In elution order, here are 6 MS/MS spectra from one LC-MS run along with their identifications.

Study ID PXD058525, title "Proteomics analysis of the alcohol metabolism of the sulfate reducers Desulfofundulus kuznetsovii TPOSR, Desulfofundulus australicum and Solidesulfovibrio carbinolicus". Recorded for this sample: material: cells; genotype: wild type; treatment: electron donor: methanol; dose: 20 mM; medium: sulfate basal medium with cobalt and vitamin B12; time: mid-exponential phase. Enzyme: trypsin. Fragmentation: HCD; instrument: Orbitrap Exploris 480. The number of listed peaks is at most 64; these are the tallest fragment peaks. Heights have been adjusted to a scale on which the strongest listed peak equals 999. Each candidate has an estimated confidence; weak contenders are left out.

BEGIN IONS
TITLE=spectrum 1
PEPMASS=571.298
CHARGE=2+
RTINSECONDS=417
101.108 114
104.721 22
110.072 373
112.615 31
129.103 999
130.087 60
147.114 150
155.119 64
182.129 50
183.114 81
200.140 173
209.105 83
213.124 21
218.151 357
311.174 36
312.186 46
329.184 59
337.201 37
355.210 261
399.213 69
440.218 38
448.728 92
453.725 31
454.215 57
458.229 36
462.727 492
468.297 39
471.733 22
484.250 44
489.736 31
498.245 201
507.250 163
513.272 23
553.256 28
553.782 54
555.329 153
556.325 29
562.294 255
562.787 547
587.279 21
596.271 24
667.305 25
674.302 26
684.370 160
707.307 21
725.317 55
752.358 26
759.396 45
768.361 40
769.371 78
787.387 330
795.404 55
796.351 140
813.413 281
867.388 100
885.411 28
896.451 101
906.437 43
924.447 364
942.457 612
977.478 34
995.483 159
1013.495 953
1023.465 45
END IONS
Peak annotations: y1 +K (147.114); y2 +A (218.151); y3 +H (355.210); y4 +L (468.297); y5 +S (555.329); y6 +E (684.370); y7 +E (813.413); y8 +E (942.457); y8++ (471.733); y9 +A (1013.495); y9++ (507.250); b2 +KA (200.140); b3 +E (329.184); b4 +E (458.229); b6 +ES (674.302); b7 +L (787.387); b8 +H (924.447); b8++ (462.727); b9 +A (995.483); b9++ (498.245); y1-H2O (129.103); y1-NH3 (130.087); y3-H2O (337.201); y7-H2O (795.404); b2-H2O (182.129); b2-NH3 (183.114); b3-H2O (311.174); b4-H2O (440.218); b7-H2O (769.371); b8-H2O (906.437); b8-H2O++ (453.725); b8-NH3++ (454.215); b9-H2O (977.478); b9-NH3++ (489.736); a1 (101.108); a7 (759.396); a8 (896.451); precursor-H2O++ (562.294); precursor-NH3++ (562.787); internal HA (209.105); immonium H (110.072)
Top hit: KAEEESLHAK
Match probability: 0.99

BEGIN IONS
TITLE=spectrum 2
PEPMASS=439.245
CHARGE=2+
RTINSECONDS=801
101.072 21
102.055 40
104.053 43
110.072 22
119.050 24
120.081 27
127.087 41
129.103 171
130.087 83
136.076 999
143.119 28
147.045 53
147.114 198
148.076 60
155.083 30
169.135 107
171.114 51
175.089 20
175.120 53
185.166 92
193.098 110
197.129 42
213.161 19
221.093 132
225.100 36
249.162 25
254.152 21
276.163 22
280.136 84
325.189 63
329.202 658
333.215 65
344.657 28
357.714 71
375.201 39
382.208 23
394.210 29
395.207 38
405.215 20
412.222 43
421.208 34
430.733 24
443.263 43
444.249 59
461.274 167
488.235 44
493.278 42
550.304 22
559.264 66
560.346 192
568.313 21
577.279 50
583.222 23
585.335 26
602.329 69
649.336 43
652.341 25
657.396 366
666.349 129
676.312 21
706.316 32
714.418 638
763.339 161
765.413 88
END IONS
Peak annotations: y1 +K (147.114); y3 +SV (333.215); y4 +Q (461.274); y5 +V (560.346); y6 +P (657.396); y6++ (329.202); y7 +G (714.418); y7++ (357.714); b2 +YG (221.093); y1-H2O (129.103); y1-NH3 (130.087); y4-H2O (443.263); y4-NH3 (444.249); a2 (193.098); precursor-NH3++ (430.733); internal GP-CO (127.087); internal GP (155.083); internal PV-CO (169.135); internal PV (197.129); internal GPV (254.152); internal PVQ (325.189); internal GPVQ (382.208); internal PVQS (412.222); immonium Q (101.072); immonium Y (136.076)
Top hit: YGPVQSVK
Match probability: 0.99

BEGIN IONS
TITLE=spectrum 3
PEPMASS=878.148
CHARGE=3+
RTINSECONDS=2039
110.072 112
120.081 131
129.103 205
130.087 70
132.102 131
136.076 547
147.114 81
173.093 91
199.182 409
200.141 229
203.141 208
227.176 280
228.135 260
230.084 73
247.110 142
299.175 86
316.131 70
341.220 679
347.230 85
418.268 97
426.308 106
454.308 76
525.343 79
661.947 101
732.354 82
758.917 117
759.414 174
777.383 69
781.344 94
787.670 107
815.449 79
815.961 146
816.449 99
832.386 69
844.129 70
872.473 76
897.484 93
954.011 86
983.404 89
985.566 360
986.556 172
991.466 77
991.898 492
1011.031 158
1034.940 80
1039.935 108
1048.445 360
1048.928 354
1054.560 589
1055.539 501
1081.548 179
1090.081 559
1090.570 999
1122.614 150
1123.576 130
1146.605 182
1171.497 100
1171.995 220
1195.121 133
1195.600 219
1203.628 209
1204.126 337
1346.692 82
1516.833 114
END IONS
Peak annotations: y1 +K (147.114); y3 +SI (347.230); y4 +A (418.268); y9 (985.566); y10 +H (1122.614); y12 +SH (1346.692); y14 +GL (1516.833); y14++ (758.917); y15++ +L (815.449); y17++ +NY (954.011); y18++ +N (1011.031); y19++ +S (1054.560); y20++ +A (1090.081); y21++ +L (1146.605); y22++ +N (1203.628); b2 +LL (227.176); b3 +N (341.220); b4 +L (454.308); b5 +A (525.343); y1-H2O (129.103); y1-NH3 (130.087); y20-NH3++ (1081.548); y22-NH3++ (1195.121); a2 (199.182); a4 (426.308); precursor-NH3+++ (872.473); internal LN-CO (200.141); internal LN (228.135); internal NLA (299.175); immonium H (110.072); immonium Y (136.076); y14++ isotope (759.414); y22++ isotope (1204.126)
Top hit: LLNLASNNYLGLSHHPDLIEASIK
Match probability: 0.99

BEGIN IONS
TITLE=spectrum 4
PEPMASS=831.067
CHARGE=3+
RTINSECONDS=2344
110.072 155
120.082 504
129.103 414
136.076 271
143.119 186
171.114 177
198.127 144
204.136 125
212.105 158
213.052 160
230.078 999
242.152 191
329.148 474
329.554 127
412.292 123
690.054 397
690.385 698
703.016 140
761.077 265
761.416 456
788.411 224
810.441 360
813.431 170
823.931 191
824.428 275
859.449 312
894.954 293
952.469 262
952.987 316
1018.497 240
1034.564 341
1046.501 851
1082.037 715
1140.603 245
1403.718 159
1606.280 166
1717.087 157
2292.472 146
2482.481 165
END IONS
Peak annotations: y13 (1403.718); y15++ +TA (788.411); y16++ +A (823.931); y17++ +A (859.449); y18++ +A (894.954); y19++ +D (952.469); y21++ +GM (1046.501); y22++ +A (1082.037); b2 +DN (230.078); b3 +V (329.148); b2-NH3 (213.052); y16++ isotope (824.428)
Top hit: DNVAGMDAAATAVDETTKLAENAGR
Match probability: 0.90

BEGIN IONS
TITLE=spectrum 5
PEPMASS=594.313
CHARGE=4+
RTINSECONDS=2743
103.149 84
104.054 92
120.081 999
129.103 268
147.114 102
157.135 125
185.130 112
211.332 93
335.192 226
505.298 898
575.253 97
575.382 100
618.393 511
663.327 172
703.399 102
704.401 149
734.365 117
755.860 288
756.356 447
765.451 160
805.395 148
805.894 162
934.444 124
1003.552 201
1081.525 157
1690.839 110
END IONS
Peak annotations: y1 +K (147.114); y3 +ST (335.192); y5 +GL (505.298); y6 +L (618.393); y7 +F (765.451); b6 (663.327); b7 +A (734.365); b9 +EA (934.444); b10 +F (1081.525); b14++ (755.860); b15++ +V (805.395); y1-H2O (129.103); immonium M (104.054); immonium F (120.081); b14++ isotope (756.356); b15++ isotope (805.894)
Top hit: KAFANMAEAFKDADVFLGLSTK
Match probability: 0.90

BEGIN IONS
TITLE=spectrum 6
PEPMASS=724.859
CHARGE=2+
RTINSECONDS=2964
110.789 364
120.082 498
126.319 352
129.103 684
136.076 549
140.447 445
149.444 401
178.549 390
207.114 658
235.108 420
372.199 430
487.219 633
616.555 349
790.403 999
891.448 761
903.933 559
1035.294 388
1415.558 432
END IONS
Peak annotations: y6 (790.403); y7 +T (891.448); b3 +(-17.03)-QFL (372.199); b4 +D (487.219); immonium F (120.082)
Top hit: (-17.03)-QFLDATGQIWMR
Match probability: 0.90